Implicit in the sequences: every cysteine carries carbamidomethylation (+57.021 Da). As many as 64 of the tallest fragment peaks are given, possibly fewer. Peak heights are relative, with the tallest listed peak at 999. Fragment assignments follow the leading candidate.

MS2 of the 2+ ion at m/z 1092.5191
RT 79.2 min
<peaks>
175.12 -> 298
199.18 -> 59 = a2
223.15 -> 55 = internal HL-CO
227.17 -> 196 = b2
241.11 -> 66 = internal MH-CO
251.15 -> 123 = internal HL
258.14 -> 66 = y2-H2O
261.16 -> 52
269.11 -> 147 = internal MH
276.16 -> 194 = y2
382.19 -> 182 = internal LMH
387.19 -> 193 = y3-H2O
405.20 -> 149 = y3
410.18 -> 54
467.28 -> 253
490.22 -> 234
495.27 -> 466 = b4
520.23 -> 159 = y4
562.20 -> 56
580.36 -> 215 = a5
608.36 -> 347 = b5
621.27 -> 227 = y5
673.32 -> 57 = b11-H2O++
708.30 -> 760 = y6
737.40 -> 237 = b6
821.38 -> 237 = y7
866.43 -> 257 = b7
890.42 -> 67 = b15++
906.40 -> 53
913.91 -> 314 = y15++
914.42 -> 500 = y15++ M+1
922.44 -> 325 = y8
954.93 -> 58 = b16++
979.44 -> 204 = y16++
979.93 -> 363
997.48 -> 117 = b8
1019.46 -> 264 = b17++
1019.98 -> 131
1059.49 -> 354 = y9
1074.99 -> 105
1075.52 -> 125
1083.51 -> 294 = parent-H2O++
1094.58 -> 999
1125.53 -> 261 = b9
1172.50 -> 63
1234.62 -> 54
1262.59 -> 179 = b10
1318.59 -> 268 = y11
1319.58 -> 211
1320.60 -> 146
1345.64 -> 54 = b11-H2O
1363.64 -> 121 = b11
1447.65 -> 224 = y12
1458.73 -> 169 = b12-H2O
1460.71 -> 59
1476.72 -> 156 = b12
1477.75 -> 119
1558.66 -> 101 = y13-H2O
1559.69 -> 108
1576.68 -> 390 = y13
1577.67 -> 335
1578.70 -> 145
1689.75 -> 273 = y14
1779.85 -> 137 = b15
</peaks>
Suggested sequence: LLMHLEEMQHTISTDEEK - 0.99
PTMs: none | Elemental formula: C92H150N24O33S2 | Explained intensity: 70% | Taxon: Homo sapiens | Neutral mass: 2183.024 Da

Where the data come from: Derived from Homo sapiens. The sample: strain: K562; treatment: none (nuclear proteome); extract: nuclear extract, FASP digest; method: label-free, SAX fractionation; fraction: SAX pH 4. Digestion was done with trypsin. For these spectra the fragmentation method was HCD.